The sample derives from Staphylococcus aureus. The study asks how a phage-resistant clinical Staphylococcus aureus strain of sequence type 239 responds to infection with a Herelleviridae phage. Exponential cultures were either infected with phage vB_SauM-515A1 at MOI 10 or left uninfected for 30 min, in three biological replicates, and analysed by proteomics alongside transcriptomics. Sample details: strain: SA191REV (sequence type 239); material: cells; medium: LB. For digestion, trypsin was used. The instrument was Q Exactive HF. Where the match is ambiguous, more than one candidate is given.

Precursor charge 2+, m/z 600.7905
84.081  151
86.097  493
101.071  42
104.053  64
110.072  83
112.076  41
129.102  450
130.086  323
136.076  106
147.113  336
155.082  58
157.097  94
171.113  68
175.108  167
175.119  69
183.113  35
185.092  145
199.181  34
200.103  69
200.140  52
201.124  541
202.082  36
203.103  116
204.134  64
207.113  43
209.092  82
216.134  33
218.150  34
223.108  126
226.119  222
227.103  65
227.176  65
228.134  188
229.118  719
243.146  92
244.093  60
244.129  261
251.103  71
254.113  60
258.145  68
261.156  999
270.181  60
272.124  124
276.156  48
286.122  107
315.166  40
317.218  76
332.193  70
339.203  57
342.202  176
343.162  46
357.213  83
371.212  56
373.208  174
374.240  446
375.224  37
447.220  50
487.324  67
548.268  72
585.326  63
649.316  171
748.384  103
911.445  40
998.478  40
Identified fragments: y(1) +K 147.113, y(2) +A 218.150, y(3) +N 332.193, y(4) +D 447.220, y(5) +T 548.268, y(6) +T 649.316, y(7) +V 748.384, y(8) +Y 911.445, y(9) +S 998.478, b(2) +TT 203.103, y(1)-18 129.102, y(1)-17 130.086, y(2)-18 200.140, y(2)-17 201.124, y(3)-17 315.166, b(2)-18 185.092, b(3)-18 272.124, a(2) 175.108, K-17 immonium 84.081, Y immonium 136.076
Candidate: TTSYVTTDNAK, 99%
Modified residues: none
Theoretical neutral mass: 1199.5670 Da
Precursor error: -0.5 ppm
Bonds covered: 9 of 10
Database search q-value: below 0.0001
Observed mass: 1199.566 Da